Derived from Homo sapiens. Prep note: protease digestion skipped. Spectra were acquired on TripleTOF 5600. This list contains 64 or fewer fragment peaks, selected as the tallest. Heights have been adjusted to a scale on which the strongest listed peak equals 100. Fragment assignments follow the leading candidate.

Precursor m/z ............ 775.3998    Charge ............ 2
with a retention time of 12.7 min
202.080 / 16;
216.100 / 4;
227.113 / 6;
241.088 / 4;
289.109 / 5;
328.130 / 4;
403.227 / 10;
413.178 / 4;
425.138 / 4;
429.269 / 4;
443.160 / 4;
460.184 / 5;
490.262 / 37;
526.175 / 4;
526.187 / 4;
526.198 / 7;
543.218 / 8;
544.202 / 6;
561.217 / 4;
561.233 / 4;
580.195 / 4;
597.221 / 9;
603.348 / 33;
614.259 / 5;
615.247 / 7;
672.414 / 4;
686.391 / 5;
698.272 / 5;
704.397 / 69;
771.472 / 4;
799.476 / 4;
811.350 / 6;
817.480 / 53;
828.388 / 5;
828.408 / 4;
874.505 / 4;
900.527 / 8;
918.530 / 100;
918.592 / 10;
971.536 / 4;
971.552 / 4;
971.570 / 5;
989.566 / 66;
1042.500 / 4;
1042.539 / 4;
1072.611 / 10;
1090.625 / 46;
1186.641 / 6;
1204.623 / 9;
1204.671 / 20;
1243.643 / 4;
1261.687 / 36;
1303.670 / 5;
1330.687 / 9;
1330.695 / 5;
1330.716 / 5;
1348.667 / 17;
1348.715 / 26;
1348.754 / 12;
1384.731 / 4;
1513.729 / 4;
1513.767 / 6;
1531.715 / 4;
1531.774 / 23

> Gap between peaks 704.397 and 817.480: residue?
Subtraction gives 113.083, which matches the residue mass of leucine or isoleucine (L/I) (113.084).

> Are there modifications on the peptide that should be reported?
No reportable modification.

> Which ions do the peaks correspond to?
202.080 b(2)
216.100 int NT
289.109 b(3)
328.130 b(4)-18
403.227 y(3)
429.269 int TLTI
443.160 b(5)-17
460.184 b(5)
490.262 y(4)
543.218 b(6)-18
544.202 b(6)-17
561.233 b(6)
603.348 y(5)
614.259 b(7)-18
615.247 b(7)-17
686.391 y(6)-18
704.397 y(6)
799.476 y(7)-18
817.480 y(7)
828.388 b(9)-18
900.527 y(8)-18
918.530 y(8)
971.552 y(9)-18
989.566 y(9)
1042.500 b(11)-18
1072.611 y(10)-18
1090.625 y(10)
1186.641 y(11)-18
1204.671 y(11)
1243.643 y(12)-18
1261.687 y(12)
1303.670 b(13)
1330.695 y(13)-18
1348.715 y(13)
1384.731 b(14)-18

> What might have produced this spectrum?
SNSGNTATLTISRVE, 0.99